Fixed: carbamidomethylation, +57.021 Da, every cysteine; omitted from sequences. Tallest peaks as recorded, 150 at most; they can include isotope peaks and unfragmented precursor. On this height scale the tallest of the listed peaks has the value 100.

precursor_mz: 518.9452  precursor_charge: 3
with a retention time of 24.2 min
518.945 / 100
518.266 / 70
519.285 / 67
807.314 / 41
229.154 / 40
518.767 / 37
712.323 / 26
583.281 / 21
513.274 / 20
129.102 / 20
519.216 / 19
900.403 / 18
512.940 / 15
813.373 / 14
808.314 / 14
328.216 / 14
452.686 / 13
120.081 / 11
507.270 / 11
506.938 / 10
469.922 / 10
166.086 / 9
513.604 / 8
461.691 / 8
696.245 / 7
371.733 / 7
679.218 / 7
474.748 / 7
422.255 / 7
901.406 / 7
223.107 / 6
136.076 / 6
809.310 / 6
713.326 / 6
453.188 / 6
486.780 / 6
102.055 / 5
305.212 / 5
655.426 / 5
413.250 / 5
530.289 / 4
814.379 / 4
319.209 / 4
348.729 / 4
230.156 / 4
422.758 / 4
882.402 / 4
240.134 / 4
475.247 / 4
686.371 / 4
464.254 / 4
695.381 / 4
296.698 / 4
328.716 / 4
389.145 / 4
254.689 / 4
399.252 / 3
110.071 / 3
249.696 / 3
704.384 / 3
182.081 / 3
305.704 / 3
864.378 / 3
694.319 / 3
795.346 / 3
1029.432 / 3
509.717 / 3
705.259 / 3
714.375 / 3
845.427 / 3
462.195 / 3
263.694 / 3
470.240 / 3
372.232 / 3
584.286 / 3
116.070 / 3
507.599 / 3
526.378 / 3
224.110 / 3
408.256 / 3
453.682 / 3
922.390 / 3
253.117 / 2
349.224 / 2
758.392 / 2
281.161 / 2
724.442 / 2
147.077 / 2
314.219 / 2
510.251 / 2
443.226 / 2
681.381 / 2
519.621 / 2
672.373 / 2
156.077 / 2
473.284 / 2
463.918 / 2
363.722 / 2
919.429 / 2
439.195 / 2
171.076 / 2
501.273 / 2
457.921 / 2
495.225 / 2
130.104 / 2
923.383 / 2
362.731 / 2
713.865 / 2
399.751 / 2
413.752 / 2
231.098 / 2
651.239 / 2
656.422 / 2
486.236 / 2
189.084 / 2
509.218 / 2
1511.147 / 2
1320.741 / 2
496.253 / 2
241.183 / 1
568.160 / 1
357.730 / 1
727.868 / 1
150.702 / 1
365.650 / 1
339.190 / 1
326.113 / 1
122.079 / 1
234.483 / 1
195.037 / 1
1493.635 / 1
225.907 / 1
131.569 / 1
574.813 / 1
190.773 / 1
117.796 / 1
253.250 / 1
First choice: KRKLESTESRSSF, almost certain
PTMs: none
Calculated monoisotopic mass: 1553.8162 Da
Mass error: -1.5 ppm
Share of listed intensity explained: 39%
Bond coverage: 9 of 12
Order not fixed by the main ion series: R2-L4, R10-S11
Peak identities:
102.055  Imm-E
120.081  Imm-F
166.086  y(1)
171.076  internal-ST-18
189.084  internal-ST
231.098  internal-TE
253.117  y(2)
254.689  b(4)-18^2
263.694  b(4)^2
319.209  b(5)-18^2
328.216  b(5)^2
328.716  b(5)^2 M+1
362.731  b(6)-18^2
371.733  b(6)^2
372.232  b(6)^2 M+1
413.250  b(7)-18^2
413.752  b(7)-18^2 M+1
422.255  b(7)^2
422.758  b(7)^2 M+1
486.780  b(8)^2
496.253  y(4)
512.940  p-18^3
513.274  p-17^3
513.604  p-17^3 M+1
518.945  p^3
526.378  b(4)
530.289  b(9)^2
583.281  y(5)
584.286  y(5) M+1
655.426  b(5)
686.371  b(12)-18^2
694.319  y(6)-18
695.381  b(12)^2
712.323  y(6)
713.326  y(6) M+1
713.865  y(12)^2
724.442  b(6)-18
813.373  y(7)
814.379  y(7) M+1
882.402  y(8)-18
900.403  y(8)
901.406  y(8) M+1
1029.432  y(9)

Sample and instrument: organism=Homo sapiens. Fragmentation technique: HCD.